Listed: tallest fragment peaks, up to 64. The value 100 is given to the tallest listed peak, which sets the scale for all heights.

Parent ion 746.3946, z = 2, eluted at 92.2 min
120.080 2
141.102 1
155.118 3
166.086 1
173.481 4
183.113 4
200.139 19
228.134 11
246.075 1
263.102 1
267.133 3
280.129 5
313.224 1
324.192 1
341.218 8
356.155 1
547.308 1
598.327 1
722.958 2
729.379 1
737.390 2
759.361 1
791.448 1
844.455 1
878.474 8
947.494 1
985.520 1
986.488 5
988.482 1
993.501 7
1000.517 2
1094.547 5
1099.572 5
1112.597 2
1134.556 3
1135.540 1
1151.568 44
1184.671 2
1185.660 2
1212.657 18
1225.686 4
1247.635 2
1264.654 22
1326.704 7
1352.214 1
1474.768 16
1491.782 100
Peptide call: NLLGTDSERLLNF
Probability correct: 99%
Mods: none | Backbone bonds with an ion: 10 of 12 | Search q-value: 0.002 | Protein: ATP-binding cassette sub-family C member 10 (ABCC10, Q5T3U5) | Residues: 382-394 | Neutral mass: 1490.775 Da | Order taken from the database: N1-L2, E8-R9
What each peak is: 166.086 = y1, 280.129 = y2, 791.448 = y6, 878.474 = y7, 993.501 = y8, 1094.547 = y9, 1151.568 = y10, 1264.654 = y11, 228.134 = b2, 341.218 = b3, 986.488 = b9, 1099.572 = b10, 1212.657 = b11, 1326.704 = b12, 263.102 = y2-NH3, 1247.635 = y11-NH3, 324.192 = b3-NH3, 200.139 = a2, 313.224 = a3, 1184.671 = a11, 737.390 = parent-H2O 2+, 1491.782 = parent, 120.080 = F immonium

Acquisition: Sample source (organism): Homo sapiens. Sample conditions: run type: fraction series; strain: SK-N-MC expressing HLA-A*02:01; material: cells; health: Ewing sarcoma; treatment: untreated; extract: HLA class I peptides (bb7.2 immunoprecipitation); fraction: 8. No protease digestion was performed before the peptides were measured. The measurements were made on Orbitrap Fusion.